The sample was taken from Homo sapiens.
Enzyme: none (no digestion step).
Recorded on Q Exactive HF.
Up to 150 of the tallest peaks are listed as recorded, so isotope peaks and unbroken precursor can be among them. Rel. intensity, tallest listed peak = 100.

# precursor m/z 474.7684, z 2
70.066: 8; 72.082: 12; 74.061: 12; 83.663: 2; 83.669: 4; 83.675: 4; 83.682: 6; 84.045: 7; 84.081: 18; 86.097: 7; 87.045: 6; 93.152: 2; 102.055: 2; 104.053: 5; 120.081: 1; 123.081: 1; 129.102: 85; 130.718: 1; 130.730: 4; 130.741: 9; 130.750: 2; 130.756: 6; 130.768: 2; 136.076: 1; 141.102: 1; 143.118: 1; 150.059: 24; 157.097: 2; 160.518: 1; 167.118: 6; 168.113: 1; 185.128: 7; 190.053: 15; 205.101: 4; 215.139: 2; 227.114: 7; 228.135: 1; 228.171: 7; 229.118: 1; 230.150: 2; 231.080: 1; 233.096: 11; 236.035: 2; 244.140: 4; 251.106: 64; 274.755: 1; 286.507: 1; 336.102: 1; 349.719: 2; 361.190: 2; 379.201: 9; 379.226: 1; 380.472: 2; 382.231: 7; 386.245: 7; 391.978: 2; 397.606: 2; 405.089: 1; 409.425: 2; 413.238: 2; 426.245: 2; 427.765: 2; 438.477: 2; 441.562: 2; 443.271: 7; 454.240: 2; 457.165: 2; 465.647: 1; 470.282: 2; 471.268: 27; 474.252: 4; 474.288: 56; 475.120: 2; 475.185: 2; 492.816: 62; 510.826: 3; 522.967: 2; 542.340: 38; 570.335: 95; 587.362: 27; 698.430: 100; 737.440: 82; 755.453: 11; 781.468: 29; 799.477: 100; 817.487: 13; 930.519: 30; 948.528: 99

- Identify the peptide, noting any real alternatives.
  SRAGVVKTM 0.99

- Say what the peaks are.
  b7 = 698.430, b8 = 799.477, precursor = 948.528, b6 = 570.335, GV-CO internal = 129.102, y2 = 251.106, a6 = 542.340, b8-H2O = 781.468, b5 = 471.268, y1 = 150.059, immonium K-NH3 = 84.081, immonium T = 74.061, immonium V = 72.082, y2-H2O = 233.096, y3 = 379.201, VK internal = 228.171, a5 = 443.271, b2-NH3 = 227.114, immonium M = 104.053, b2 = 244.140, b7++ = 349.719, KT internal = 230.150, b5-NH3 = 454.240, y3-H2O = 361.190, GV internal = 157.097, AGV internal = 228.135